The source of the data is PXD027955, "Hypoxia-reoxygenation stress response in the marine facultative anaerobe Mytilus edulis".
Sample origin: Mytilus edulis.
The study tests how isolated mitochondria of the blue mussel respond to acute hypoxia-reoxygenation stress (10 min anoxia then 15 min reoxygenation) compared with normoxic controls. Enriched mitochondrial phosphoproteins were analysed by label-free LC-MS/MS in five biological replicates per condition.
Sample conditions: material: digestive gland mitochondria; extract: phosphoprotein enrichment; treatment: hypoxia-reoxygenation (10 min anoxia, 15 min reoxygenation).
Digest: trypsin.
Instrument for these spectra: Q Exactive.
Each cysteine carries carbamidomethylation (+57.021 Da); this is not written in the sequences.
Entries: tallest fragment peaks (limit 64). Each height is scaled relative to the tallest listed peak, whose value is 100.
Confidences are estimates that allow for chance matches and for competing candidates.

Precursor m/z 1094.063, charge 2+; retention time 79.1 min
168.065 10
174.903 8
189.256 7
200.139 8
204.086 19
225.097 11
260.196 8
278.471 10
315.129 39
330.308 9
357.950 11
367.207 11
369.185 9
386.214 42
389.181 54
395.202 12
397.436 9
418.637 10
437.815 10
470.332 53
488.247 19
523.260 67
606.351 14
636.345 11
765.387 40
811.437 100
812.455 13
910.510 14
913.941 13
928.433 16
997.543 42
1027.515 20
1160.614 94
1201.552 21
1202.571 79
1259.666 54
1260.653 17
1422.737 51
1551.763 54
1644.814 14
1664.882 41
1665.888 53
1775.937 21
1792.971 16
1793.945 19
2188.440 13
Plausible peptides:
  AVSHQLEYVYSVPSAAVPNR, confident
Modified residues: none
Formula: C98H151N27O30
Matched intensity: 57%
Neutral mass: 2186.111 Da
Peak assignments:
- 386.214: y3
- 811.437: y8
- 910.510: y9
- 997.543: y10
- 1160.614: y11
- 1259.666: y12
- 1422.737: y13
- 1551.763: y14
- 1664.882: y15
- 395.202: b4
- 523.260: b5
- 636.345: b6
- 765.387: b7
- 1027.515: b9
- 369.185: y3-NH3
- 367.207: a4
- 225.097: internal-SH
- 1665.888: y15 isotope